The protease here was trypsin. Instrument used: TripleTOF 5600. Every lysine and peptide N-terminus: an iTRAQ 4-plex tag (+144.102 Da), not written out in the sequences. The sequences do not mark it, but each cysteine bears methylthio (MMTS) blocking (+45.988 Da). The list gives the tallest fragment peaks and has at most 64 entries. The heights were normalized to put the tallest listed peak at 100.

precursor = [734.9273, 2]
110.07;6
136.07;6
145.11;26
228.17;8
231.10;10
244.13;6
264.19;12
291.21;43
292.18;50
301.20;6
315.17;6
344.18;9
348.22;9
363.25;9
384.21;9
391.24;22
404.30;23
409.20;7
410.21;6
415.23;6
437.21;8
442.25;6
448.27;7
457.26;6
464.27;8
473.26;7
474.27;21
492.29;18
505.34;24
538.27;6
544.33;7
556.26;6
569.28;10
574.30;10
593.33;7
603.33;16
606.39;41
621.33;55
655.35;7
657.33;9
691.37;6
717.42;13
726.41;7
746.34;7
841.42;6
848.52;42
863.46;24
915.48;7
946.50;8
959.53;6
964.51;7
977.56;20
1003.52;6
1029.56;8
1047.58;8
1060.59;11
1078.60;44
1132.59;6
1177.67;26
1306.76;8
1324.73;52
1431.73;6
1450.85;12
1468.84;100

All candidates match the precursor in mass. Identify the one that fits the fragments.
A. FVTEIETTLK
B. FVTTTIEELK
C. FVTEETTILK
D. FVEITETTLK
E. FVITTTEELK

A, that is, FVTEIETTLK.

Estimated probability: 0.99
Annotated peaks: 1468.84 (parent), 621.33 (b(4)), 292.18 (b(1)), 1078.60 (y(8)), 291.21 (y(1)), 848.52 (y(6)), 606.39 (y(4)), 145.11 (intact tag), 1177.67 (y(9)), 863.46 (b(6)), 505.34 (y(3)), 404.30 (y(2)), 391.24 (b(2)), 474.27 (b(3)-H2O), 977.56 (y(7)), 492.29 (b(3)), 603.33 (b(4)-H2O), 717.42 (y(5)-H2O), 264.19 (a(1)), 1060.59 (y(8)-H2O), 344.18 (int(TEI)), 363.25 (a(2)), 946.50 (b(7)-H2O), 964.51 (b(7)), 593.33 (a(4)), 726.41 (parent-NH3^2)